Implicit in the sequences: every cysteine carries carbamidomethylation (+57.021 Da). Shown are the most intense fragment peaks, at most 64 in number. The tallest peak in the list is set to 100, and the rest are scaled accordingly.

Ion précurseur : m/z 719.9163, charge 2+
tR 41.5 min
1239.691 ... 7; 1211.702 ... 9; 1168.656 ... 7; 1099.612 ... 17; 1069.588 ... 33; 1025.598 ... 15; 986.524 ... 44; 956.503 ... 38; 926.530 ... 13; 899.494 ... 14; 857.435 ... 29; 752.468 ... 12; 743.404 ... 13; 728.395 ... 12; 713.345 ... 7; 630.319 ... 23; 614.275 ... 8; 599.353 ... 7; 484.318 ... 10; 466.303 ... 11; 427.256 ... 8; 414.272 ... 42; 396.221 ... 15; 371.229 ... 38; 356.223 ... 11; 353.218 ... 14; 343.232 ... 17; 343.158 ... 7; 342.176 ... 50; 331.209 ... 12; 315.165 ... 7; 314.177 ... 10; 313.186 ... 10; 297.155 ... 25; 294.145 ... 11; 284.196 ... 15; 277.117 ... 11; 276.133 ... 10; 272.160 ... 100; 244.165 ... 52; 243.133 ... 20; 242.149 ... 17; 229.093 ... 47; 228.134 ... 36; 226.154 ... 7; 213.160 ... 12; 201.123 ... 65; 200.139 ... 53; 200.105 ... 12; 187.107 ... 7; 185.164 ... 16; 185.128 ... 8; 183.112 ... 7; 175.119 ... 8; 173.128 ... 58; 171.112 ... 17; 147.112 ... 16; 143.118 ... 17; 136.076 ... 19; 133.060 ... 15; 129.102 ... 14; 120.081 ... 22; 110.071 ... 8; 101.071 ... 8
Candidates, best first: {"NISVVSSPQIPGLK": "high, 99%"}
Modifications: none; Formula: C64H111N17O20; Calculated mass: 1437.8191 Da; Bonds covered: 7 of 13; Order not shown by the fragments: N1-I2, P8-I10, P11-L13
Annotation: [(101.071, "immonium Q"), (129.102, "y1-H2O+"), (147.112, "y1+"), (200.139, "a2+"), (228.134, "b2+"), (297.155, "b3-H2O+"), (315.165, "b3+"), (396.221, "b4-H2O+"), (414.272, "y4+"), (752.468, "y7+"), (926.530, "y9+"), (1025.598, "y10+"), (1211.702, "y12+")]
Probably mixed in: NNLISGVIPSDVGR (2+), giving y1+ 175.119, b2+ 229.093, y3+ 331.209, b3+ 342.176, y6+ 630.319, y7+ 743.404, y9+ 899.494, y10+ 986.524, y11+ 1099.612

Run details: Taxon: Arabidopsis thaliana. Recorded for this sample: material: anthers; time: flower stage 12-15; genotype: QQS overexpression (35S:QQS-Flag); extract: anti-FLAG immunoprecipitation. Digestion protease: trypsin. MS2 spectra: HCD, acquired on LTQ.